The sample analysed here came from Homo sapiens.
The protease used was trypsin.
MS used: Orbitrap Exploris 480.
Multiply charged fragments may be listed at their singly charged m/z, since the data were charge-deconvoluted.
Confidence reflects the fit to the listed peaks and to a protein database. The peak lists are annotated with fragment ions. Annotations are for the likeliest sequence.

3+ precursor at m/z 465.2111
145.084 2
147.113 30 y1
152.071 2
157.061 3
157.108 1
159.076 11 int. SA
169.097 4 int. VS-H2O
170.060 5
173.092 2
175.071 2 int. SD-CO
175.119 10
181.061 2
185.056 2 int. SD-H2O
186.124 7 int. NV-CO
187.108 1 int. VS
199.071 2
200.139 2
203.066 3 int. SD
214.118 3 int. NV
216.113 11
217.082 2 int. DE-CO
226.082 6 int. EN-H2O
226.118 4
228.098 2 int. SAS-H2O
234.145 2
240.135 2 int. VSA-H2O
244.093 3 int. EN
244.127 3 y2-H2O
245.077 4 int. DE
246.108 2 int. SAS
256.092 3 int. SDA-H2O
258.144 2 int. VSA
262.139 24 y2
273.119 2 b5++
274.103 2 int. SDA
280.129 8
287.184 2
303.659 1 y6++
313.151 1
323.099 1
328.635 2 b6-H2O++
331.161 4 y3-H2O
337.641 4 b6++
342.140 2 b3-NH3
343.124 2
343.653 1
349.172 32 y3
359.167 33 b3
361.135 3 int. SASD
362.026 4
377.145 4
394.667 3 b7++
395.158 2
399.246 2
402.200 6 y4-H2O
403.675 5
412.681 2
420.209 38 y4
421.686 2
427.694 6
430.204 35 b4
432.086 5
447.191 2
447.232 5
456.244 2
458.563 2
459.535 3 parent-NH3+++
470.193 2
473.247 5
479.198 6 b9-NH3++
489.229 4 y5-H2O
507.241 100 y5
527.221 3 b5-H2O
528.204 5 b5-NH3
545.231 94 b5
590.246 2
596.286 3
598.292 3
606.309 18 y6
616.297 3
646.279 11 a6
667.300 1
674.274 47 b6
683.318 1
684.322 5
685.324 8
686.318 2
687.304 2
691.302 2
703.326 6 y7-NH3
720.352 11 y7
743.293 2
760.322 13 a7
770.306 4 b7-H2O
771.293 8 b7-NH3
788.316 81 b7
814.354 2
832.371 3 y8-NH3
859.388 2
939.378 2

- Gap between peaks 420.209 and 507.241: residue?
  Peak-to-peak difference 87.032; matches serine (S), residue mass 87.032.

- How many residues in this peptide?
  It contains 13 residues.

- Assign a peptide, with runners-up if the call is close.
  RSDADENVSASDK
Match confidence: 99%
Next best: n/a